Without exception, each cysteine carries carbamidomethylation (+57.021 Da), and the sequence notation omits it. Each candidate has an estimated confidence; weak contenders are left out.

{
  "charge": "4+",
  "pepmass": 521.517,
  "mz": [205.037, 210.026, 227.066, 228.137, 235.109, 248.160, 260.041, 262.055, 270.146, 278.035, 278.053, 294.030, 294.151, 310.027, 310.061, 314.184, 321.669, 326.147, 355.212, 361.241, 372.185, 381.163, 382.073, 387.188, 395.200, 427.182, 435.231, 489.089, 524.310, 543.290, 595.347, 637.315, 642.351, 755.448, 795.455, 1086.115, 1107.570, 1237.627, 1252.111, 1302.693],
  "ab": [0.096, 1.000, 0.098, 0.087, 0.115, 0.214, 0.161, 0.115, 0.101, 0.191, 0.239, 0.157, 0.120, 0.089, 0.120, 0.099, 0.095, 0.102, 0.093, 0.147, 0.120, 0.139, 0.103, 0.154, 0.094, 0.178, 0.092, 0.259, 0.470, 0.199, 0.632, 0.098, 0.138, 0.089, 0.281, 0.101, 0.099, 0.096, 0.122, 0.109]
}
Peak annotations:
ion	m/z
b2	228.137
y3	355.212
y5	543.290
y7	755.448
Suggested sequence: NLACQLFQHESIVSTHAK (probable)
Modified residues: only the fixed ones
Molecular formula: C90H143N27O28S
Theoretical neutral mass: 2082.0317 Da
Backbone bonds with an ion: 4 of 17
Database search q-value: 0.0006
From protein: Large ribosomal subunit protein bL17m (MRPL8, P22353)
Position in protein: 22-39
Protein's organism: Saccharomyces cerevisiae

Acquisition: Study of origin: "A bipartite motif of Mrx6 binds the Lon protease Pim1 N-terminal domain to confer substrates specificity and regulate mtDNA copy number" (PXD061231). Derived from Saccharomyces cerevisiae. The sample: material: mitochondria. Proteins were subjected to digestion with trypsin. The instrument used was impact II. These are deconvoluted peaks, so an ion of higher charge, the precursor included, can appear at its 1+ m/z.